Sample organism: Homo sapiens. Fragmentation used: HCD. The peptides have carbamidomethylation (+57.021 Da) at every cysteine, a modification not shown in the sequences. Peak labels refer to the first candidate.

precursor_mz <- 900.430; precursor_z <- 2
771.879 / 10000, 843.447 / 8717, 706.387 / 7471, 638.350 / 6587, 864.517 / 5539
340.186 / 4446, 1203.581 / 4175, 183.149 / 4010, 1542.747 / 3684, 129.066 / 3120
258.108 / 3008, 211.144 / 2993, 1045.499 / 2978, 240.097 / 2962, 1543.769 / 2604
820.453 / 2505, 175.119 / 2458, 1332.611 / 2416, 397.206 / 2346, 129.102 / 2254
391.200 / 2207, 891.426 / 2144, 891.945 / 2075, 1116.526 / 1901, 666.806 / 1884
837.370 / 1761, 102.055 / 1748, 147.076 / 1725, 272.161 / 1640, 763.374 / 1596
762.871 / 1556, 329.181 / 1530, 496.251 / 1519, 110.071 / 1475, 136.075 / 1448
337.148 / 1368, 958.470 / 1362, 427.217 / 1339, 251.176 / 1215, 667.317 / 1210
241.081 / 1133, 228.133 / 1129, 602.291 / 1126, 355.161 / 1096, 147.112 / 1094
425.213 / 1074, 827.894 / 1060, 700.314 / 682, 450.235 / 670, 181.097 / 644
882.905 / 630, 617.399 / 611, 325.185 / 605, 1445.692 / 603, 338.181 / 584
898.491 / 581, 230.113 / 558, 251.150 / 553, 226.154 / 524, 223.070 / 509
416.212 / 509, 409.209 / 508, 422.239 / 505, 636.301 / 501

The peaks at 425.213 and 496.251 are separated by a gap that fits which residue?
Spacing 71.038 -> alanine (A), residue mass 71.037.

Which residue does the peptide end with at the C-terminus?
Arginine, symbol R.

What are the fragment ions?
175.119 -> y1 +R, 338.181 -> y2 +Y, 425.213 -> y3 +S, 496.251 -> y4 +A, 706.387 -> y6 +PI, 843.447 -> y7 +H, 958.470 -> y8 +D, 1045.499 -> y9 +S, 1116.526 -> y10 +A, 1203.581 -> y11 +S, 602.291 -> y11(2+), 1332.611 -> y12 +E, 666.806 -> y12(2+), 1445.692 -> y13 +L, 1542.747 -> y14 +P, 771.879 -> y14(2+), 258.108 -> b2 +EQ, 355.161 -> b3 +P, 762.871 -> y14-18(2+), 763.374 -> y14-17(2+), 240.097 -> b2-18, 241.081 -> b2-17, 337.148 -> b3-18, 450.235 -> b4-18, 102.055 -> a1, 230.113 -> a2, 891.426 -> p-18(2+), 183.149 -> internal PL-28, 211.144 -> internal PL, 272.161 -> internal IAS, 340.186 -> internal PLE, 427.217 -> internal PLES, 110.071 -> imm(H), 136.075 -> imm(Y)

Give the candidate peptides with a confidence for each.
  EQPLESASDHPIASYR - very strong

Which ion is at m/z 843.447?
The ion y7 gives the peak at m/z 843.447; it corresponds to the last 7 residues (HPIASYR), charge 1+.

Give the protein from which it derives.
Pleckstrin homology domain-containing family M member 1 (PLEKHM1, Q9Y4G2), residues 453 to 468.